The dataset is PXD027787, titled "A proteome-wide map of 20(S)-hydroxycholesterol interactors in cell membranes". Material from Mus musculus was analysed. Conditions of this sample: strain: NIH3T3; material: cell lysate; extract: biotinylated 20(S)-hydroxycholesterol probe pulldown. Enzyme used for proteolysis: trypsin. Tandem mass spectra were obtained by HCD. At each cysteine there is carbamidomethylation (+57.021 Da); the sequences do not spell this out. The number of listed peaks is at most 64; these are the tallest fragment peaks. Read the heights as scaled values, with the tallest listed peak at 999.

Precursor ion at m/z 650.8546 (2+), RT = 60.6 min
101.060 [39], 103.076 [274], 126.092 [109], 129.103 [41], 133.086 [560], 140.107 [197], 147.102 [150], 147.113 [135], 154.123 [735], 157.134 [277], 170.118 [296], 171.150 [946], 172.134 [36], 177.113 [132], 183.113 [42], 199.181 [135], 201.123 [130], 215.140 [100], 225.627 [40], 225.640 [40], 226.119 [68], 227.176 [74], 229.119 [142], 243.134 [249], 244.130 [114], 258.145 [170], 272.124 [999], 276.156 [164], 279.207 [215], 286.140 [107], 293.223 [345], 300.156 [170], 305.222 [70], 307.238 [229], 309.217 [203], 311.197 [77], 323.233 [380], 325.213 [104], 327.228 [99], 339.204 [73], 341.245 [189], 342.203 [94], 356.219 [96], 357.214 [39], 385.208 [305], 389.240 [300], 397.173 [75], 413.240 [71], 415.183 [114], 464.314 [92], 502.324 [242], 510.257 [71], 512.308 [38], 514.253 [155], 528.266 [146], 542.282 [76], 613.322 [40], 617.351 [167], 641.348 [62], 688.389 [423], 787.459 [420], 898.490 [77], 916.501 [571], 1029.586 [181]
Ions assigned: 147.113 is y1 +K | 276.156 is y2 +E | 389.240 is y3 +L | 502.324 is y4 +I | 617.351 is y5 +D | 688.389 is y6 +A | 787.459 is y7 +V | 916.501 is y8 +E | 1029.586 is y9 +L | 272.124 is b2 +(+43.01)-DL | 385.208 is b3 +L | 514.253 is b4 +E | 613.322 is b5 +V | 129.103 is y1-H2O | 258.145 is y2-H2O | 898.490 is y8-H2O | 244.130 is a2 | 357.214 is a3 | 286.140 is internal-VAD | 300.156 is internal-EVA | 342.203 is internal-LEV | 356.219 is internal-LLE | 413.240 is internal-LEVA | 415.183 is internal-EVAD
Putative IDs:
1. (+43.01)-DLLEVADILEK (85%)
PTMs: carbamylation on the N-terminus
Chemical formula: C57H97N13O21
Monoisotopic mass: 1299.6922 Da
Precursor error: +1.9 ppm
Bonds covered: 9 of 10
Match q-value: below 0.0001
Species: Mus musculus
Precursor neutral mass: 1299.695 Da